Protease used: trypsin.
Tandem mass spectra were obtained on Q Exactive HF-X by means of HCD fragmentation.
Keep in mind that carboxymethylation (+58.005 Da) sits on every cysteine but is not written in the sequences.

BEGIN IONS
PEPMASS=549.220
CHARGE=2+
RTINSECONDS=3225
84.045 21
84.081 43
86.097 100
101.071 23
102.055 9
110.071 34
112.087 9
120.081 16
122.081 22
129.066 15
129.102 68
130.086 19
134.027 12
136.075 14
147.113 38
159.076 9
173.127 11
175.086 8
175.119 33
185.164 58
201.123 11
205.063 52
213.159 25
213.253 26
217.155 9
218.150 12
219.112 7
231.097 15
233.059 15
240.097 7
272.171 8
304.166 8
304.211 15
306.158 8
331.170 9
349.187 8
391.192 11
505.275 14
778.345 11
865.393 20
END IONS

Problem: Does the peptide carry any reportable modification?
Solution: Negative.

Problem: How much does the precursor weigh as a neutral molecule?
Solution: 1096.425 Da, from (m/z − 1.00728) × 2.

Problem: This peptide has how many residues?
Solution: 9 residues.

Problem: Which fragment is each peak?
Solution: [(205.063, "a2"), (175.119, "y1"), (84.045, "imm. E-H2O"), (233.059, "b2"), (134.027, "a1"), (391.192, "y3"), (778.345, "y6"), (102.055, "imm. E"), (112.087, "imm. R-NH3")]

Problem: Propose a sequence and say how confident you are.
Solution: CASSNWSER (confidence 0.99)